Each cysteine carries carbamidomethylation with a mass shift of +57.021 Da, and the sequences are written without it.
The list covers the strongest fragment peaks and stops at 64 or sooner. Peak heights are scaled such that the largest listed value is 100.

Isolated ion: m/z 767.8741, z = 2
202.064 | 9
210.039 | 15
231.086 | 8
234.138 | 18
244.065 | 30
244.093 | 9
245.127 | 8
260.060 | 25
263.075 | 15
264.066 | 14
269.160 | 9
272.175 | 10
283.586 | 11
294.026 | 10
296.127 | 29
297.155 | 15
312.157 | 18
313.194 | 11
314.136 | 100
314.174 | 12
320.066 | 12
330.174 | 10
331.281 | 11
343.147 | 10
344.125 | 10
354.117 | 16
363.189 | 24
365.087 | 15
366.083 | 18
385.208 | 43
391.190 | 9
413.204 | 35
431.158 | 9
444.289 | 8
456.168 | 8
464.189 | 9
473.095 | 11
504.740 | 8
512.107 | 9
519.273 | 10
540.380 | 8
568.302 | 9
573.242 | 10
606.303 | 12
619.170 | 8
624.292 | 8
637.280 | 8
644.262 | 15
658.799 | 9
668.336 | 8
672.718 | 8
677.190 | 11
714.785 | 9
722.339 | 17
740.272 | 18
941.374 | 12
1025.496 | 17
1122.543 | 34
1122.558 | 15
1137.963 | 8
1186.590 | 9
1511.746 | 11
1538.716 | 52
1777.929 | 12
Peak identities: [(363.189, "y3 +ESK"), (1025.496, "y10"), (1122.543, "y11 +P"), (314.136, "b3 +TPD"), (413.204, "b4 +V"), (504.740, "y10-NH3++"), (296.127, "b3-H2O"), (385.208, "a4"), (312.157, "internal PDV")]
Candidates, best first:
* TPDVPSGSNFAVESK 90%
Calculated mass: 1533.7311 Da
Bond coverage: 4 of 14
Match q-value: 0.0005
Protein match: Membrane-anchored lipid-binding protein LAM4 (LAM4, P38800)
Organism: Saccharomyces cerevisiae
Measured neutral mass: 1533.734 Da
Residues the ladder does not order: T1-D3, S6-V12, E13-K15

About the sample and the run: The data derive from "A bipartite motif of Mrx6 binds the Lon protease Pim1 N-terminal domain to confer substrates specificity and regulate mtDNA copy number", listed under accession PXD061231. This sample is of Saccharomyces cerevisiae origin. Isolated mitochondria solubilised in urea/thiourea, reduced, alkylated, trypsin digested (or on-bead digestion after immunoprecipitation), C18 stage-tip desalting; nano-LC C18 90 min gradient on Impact II Q-TOF, data-dependent top-18 MS/MS. Sample details: material: mitochondria. Protease used: trypsin. Instrument = impact II. Fragment peaks have been charge-reduced to 1+ wherever their charge could be determined.